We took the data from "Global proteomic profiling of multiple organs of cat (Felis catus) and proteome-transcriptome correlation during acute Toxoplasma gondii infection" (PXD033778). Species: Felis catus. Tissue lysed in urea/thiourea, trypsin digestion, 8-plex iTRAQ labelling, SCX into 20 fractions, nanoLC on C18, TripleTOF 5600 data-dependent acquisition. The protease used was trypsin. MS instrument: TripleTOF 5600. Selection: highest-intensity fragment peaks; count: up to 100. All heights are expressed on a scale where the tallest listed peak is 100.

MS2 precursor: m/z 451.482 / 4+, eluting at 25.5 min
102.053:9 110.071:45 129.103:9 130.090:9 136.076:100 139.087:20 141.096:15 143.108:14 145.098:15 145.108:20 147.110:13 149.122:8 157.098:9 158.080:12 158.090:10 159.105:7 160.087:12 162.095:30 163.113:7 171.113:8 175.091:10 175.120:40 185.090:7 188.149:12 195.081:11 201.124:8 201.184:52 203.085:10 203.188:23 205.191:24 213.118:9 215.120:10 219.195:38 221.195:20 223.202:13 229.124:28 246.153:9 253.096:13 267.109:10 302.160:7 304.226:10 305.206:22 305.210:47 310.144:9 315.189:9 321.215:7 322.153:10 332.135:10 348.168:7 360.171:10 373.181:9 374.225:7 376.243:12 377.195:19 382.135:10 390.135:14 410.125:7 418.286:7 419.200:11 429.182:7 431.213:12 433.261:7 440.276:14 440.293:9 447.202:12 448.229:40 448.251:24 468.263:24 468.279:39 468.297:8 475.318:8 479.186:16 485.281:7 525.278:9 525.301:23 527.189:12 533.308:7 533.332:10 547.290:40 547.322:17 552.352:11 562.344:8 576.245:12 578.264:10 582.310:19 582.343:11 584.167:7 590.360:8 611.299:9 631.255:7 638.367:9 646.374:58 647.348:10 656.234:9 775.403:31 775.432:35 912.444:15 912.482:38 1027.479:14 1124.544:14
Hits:
1) [iTRAQ8plex]-YNPPDHEVVAMAR (secure, 99%)
Modifications: an iTRAQ 8-plex tag on the N-terminus; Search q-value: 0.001
Peak identities: 136.076 (imm(Y)) | 646.374 (y6) | 305.210 (tag ion) | 110.071 (imm(H)) | 448.229 (y4) | 547.290 (y5) | 175.120 (y1) | 468.279 (b1) | 912.482 (y8) | 775.403 (y7) | 229.124 (y2-NH3) | 377.195 (y3) | 582.310 (b2) | 479.186 (int(PDHE)) | 440.276 (a1) | 1027.479 (y9) | 1124.544 (y10) | 431.213 (y4-NH3) | 158.090 (y1-NH3) | 360.171 (y3-NH3) | 382.135 (int(DHE)) | 246.153 (y2) | 611.299 (y11 2+) | 102.053 (imm(E))